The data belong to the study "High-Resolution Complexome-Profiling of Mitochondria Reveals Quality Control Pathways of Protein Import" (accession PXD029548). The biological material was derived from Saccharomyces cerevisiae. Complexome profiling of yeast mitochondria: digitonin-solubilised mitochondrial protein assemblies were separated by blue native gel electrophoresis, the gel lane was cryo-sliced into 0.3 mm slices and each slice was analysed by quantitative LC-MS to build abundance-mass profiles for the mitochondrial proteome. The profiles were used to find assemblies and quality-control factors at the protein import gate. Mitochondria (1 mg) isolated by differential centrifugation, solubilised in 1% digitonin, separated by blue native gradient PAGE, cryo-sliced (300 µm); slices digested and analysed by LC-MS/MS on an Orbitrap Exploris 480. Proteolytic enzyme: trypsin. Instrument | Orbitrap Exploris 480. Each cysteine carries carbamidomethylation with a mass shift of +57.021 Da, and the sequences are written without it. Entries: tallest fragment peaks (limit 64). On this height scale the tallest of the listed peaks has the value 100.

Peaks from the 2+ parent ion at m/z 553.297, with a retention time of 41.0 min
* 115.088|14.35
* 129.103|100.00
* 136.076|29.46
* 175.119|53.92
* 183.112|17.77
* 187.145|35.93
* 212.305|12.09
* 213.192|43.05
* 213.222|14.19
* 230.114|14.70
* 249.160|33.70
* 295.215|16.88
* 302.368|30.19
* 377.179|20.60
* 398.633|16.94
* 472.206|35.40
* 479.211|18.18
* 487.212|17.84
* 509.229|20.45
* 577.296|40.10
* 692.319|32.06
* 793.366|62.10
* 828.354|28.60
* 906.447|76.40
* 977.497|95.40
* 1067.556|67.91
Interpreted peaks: y(1) +R at 175.119; y(3) +SD at 377.179; y(5) +SI at 577.296; y(6) +D at 692.319; y(7) +T at 793.366; y(8) +L at 906.447; y(9) +A at 977.497; b(2)-NH3 at 183.112; b(3)-H2O at 295.215
Candidate sequences: {"KALTDSISDR": "near certain"}
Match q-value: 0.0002
Protein match: Tryptophan--tRNA ligase, mitochondrial (MSW1, P04803)
Taxon: Saccharomyces cerevisiae
Neutral mass: 1104.579 Da
Residues whose order the peaks leave open: S6-I7, S8-D9